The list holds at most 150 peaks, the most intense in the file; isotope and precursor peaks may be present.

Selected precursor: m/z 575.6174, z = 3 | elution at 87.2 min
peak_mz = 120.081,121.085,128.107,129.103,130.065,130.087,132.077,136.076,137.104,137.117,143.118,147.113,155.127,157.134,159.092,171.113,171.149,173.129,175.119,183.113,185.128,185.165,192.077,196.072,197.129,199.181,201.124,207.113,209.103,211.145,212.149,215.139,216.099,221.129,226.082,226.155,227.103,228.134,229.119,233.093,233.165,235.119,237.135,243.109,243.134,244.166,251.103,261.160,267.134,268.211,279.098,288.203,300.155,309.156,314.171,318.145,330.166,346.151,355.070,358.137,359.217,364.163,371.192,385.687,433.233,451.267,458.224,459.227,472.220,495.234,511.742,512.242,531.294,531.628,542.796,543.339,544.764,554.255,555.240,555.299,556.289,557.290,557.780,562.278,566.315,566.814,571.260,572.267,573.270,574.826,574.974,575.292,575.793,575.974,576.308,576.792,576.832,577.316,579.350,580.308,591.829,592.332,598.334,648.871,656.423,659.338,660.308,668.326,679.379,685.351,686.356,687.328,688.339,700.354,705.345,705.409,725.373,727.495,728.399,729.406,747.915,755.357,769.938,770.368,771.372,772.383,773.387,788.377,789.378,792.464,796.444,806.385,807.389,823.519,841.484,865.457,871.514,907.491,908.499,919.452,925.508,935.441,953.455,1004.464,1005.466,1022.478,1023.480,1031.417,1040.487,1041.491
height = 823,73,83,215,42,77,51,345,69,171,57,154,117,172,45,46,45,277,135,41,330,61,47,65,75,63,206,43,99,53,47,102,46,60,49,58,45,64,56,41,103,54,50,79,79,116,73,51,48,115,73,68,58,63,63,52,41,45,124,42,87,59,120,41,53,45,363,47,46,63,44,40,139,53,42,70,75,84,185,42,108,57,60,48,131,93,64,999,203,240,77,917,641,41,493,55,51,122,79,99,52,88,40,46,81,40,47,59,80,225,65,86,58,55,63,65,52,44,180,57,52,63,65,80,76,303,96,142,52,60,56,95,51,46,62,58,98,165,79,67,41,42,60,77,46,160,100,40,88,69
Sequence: EPHPIMTFSINSADR[+10.0083]
Est. probability: 99%
Explained intensity: 38%
Bond coverage: 11 of 14
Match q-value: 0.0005
Protein match: WD repeat-containing protein 26 homolog (CG7611, Q7K0L4)
Location: 486-500
Species: Drosophila melanogaster
Measured neutral mass: 1723.830 Da
Order not shown by the fragments: E1-P2, P4-M6
Peak labels: imm. F (120.08), imm. F isotope (121.09), int SI-28 (173.13), int SI-18 (183.11), y1 (185.13), int SI (201.12), int PI (211.15), b2 (227.10), int IN (228.13), int PH (235.12), y2 (300.16), b3-18 (346.15), b3 (364.16), y3 (371.19), y4 (458.22), y4 isotope (459.23), b9-18^2+ (511.74), b9-18^2+ isotope (512.24), y5-18 (554.26), y5-17 (555.24), b5-18 (556.29), b5-18 isotope (557.29), y5 (572.27), y5 isotope (573.27), y6-17 (668.33), y6 (685.35), y6 isotope (686.36), b6-18 (687.33), b6 (705.35), y7-17 (755.36), y7 (772.38), y7 isotope (773.39), b7-18 (788.38), b7-18 isotope (789.38), b7 (806.39), b7 isotope (807.39), y8 (919.45), b8-18 (935.44), b8 (953.46), b9-18 (1022.48), b9-18 isotope (1023.48), b9 (1040.49), b9 isotope (1041.49)

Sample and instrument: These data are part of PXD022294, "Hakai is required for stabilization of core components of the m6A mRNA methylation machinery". Biological source: Drosophila melanogaster. The sample: strain: S2R+; material: cells; silac mix: Hakai knockdown (heavy) vs lacZ control knockdown (light), forward. The peptides result from digestion with trypsin. Acquisition: HCD on Q Exactive Plus.